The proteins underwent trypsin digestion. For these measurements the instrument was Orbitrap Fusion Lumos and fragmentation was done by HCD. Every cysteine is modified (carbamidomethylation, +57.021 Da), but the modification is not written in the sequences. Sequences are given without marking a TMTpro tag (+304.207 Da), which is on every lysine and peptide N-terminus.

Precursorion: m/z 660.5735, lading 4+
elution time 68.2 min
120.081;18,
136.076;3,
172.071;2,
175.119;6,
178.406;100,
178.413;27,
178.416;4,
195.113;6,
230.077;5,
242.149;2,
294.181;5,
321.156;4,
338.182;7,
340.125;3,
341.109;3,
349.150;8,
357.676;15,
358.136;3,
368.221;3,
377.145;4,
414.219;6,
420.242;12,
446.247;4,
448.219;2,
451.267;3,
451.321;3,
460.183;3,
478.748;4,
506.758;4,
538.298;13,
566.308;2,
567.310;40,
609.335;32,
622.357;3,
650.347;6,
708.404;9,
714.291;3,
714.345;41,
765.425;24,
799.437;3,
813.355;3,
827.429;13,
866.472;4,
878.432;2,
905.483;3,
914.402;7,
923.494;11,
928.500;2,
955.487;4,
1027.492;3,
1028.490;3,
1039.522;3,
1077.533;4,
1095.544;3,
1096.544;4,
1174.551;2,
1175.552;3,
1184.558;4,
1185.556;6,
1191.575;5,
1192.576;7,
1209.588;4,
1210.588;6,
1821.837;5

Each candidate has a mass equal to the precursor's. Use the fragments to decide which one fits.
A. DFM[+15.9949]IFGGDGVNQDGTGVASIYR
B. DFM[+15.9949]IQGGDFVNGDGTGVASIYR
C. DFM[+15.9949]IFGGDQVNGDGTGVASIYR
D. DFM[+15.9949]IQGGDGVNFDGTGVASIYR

The answer is DFM[+15.9949]IQGGDFVNGDGTGVASIYR, option B.

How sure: very high
Marked peaks:
175.119  y1
338.182  y2
451.267  y3
538.298  y4
609.335  y5
708.404  y6
765.425  y7
866.472  y8
923.494  y9
1095.544  y11
1209.588  y12
420.242  b1
567.310  b2
714.345  b3
827.429  b4
955.487  b5
1184.558  b8
321.156  y2-NH3
905.483  y9-H2O
1077.533  y11-H2O
1191.575  y12-H2O
650.347  b3-CH4SO
799.437  a4
172.071  internal-NG
230.077  internal-GGD
242.149  internal-IQ
358.136  internal-QGGD
377.145  internal-GGDF
120.081  imm(F)
136.076  imm(Y)
1192.576  y12-H2O M+1